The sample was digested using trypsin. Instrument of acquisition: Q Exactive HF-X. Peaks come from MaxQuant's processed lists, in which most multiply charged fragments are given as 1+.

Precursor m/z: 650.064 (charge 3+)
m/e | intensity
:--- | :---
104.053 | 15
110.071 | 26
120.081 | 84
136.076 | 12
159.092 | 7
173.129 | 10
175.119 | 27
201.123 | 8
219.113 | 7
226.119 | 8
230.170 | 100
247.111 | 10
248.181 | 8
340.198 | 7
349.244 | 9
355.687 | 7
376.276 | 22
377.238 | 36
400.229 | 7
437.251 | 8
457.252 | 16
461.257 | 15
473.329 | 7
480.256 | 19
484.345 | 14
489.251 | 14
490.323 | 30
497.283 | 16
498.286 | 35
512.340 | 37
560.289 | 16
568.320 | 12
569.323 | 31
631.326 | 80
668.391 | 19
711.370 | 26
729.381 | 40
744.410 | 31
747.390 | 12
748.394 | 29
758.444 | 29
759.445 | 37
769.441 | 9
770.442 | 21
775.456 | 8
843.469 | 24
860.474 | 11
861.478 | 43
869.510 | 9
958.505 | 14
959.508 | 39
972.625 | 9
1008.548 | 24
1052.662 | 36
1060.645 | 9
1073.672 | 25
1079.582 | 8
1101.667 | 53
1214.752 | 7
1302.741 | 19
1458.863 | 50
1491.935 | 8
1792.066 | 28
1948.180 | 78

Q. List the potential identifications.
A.
- [TMT6plex]-FIPTSIFVK[TMT6plex]PQGR (0.99)

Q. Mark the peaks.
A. [(175.119, "y1"), (457.252, "y4"), (1060.645, "y7"), (1458.863, "y11"), (377.238, "b1"), (490.323, "b2"), (775.456, "b5"), (1491.935, "b9"), (349.244, "a1"), (1948.180, "precursor"), (120.081, "immonium F"), (230.170, "whole tag")]

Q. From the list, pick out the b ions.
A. b1, b2, b5 and b9.

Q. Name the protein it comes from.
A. Trafficking protein particle complex subunit 11 (TRAPPC11, Q7Z392), residues 1111 to 1123.

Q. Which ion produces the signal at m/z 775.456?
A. The peak at m/z 775.456 is the ion b5, which here means the first 5 residues (FIPTS), charge 1+.

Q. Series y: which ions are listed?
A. y1, y4, y7 and y11.